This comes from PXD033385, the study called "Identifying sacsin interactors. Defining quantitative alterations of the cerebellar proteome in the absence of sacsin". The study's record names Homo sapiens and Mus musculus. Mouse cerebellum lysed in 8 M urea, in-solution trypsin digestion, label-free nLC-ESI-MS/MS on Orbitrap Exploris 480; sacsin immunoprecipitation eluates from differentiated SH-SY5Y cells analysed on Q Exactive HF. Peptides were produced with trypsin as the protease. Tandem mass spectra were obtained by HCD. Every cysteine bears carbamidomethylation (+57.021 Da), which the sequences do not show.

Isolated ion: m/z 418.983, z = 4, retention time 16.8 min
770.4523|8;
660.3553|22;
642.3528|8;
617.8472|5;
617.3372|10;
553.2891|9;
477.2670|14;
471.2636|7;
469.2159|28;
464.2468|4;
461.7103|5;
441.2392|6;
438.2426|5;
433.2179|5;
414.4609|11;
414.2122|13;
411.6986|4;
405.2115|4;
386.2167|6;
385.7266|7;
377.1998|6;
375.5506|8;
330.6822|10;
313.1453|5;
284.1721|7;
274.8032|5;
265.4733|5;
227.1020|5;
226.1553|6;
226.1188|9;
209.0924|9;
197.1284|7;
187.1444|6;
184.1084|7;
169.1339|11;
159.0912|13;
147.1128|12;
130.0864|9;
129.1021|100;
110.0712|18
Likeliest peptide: DKPVKTESKPSVTEK [very high, 99%]
Molecular formula: C72H125N19O26
Theoretical neutral mass: 1671.9043 Da
Bond coverage: 7 of 14
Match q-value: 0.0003
From protein: Microtubule-associated protein 1B (Map1b, P14873)
Location: 591-605
Protein's organism: Mus musculus
Observed mass: 1671.903 Da
Peak annotations:
129.1021 → y1-H2O
130.0864 → y1-NH3
147.1128 → y1
226.1188 → b2-H2O
227.1020 → b2-NH3
330.6822 → y6^2
377.1998 → y3
385.7266 → y7-H2O^2
386.2167 → y7-NH3^2
438.2426 → y8^2
477.2670 → y13^3
553.2891 → y10^2
617.3372 → y11^2
660.3553 → y6